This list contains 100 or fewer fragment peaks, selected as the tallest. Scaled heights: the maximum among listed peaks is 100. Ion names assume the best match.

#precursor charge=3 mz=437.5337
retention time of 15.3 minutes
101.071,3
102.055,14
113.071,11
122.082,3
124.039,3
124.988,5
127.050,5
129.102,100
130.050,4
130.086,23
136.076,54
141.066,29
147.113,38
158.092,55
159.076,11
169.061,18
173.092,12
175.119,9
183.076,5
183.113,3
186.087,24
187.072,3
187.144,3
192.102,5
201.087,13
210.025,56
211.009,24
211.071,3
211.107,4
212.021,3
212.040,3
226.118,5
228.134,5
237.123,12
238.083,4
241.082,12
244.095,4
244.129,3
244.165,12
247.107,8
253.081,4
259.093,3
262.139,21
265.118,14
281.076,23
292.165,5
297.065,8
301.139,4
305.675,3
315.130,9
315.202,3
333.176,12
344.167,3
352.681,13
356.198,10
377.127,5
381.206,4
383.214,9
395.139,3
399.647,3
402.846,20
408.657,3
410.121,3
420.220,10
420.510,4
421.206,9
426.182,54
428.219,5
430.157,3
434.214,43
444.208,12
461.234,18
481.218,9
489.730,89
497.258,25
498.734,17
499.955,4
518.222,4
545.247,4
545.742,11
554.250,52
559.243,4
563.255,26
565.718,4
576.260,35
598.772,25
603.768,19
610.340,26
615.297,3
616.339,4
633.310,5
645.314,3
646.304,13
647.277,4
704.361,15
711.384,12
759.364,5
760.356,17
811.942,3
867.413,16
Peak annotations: 147.113 y(1) +K | 262.139 y(2) +D | 333.176 y(3) +A | 461.234 y(4) +Q | 576.260 y(5) +D | 704.361 y(6) +K | 352.681 y(6)++ | 867.413 y(7) +Y | 434.214 y(7)++ | 498.734 y(8)++ +Q(+0.98) | 563.255 y(9)++ +E | 598.772 y(10)++ +A | 186.087 b(2) +NA | 315.130 b(3) +E | 129.102 y(1)-H2O | 130.086 y(1)-NH3 | 244.129 y(2)-H2O | 444.208 y(4)-NH3 | 344.167 y(6)-NH3++ | 489.730 y(8)-H2O++ | 554.250 y(9)-H2O++ | 169.061 b(2)-NH3 | 158.092 a(2) | 159.076 int AD-CO | 173.092 int AE-CO | 183.076 int AE-H2O | 187.072 int AD | 201.087 int AE | 241.082 int EQ(+0.98)-H2O | 259.093 int EQ(+0.98) | 292.165 int YK | 421.206 int Q(+0.98)YK | 430.157 int DQAD | 101.071 imm. Q | 102.055 imm. E | 136.076 imm. Y
Top hit: NAEQ(+0.98)YKDQADK (prob. 0.99)
Calculated mass: 1309.5786 Da | Mass error: +0.5 ppm | Cleavages seen: 10 of 10 | Observed mass: 1309.579 Da

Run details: Biological source: Homo sapiens. Conditions of this sample: strain: HUVEC; material: endothelial cell lysate immunoprecipitate; genotype: p130Cas 15F mutant overexpression; treatment: VEGF; time: 30 min; extract: p130Cas IP; method: nanoLC-MS/MS Q Exactive, label-free DDA. The peptides come from proteins digested with trypsin. The spectra were recorded with HCD fragmentation.